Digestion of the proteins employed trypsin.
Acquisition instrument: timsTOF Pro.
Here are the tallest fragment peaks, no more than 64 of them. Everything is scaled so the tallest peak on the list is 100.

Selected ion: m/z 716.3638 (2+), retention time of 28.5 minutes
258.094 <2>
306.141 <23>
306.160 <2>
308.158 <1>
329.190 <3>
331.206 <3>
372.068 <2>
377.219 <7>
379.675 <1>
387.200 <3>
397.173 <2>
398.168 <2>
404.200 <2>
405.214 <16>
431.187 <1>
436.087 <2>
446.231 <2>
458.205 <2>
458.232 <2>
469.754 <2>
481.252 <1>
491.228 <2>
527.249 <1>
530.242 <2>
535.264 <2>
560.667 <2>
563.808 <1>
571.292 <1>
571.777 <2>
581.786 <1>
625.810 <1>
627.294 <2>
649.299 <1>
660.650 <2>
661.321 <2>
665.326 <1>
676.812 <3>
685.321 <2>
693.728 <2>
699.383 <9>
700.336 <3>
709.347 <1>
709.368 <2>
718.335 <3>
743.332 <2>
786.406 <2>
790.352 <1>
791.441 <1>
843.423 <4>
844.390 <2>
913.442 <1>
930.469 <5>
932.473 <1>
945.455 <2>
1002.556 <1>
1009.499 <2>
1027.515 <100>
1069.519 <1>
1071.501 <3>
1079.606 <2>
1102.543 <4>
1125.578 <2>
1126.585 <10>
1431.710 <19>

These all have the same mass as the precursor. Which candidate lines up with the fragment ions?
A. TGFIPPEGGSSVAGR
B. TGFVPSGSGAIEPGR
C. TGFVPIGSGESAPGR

B, namely TGFVPSGSGAIEPGR. Matched b and y ion counts: 2 for A, 10 for B and 7 for C.

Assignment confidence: almost certain
Peak annotations: y3 +PGR (329.190), y4 +E (458.232), y7 +GAI (699.383), y8 +S (786.406), y9 +G (843.423), y10 +S (930.469), y11 +P (1027.515), y12 +V (1126.585), b3 +TGF (306.141), b4 +V (405.214), y10-NH3 (913.442), y11-H2O (1009.499), b4-H2O (387.200), b6-H2O (571.292), a4 (377.219), p (1431.710)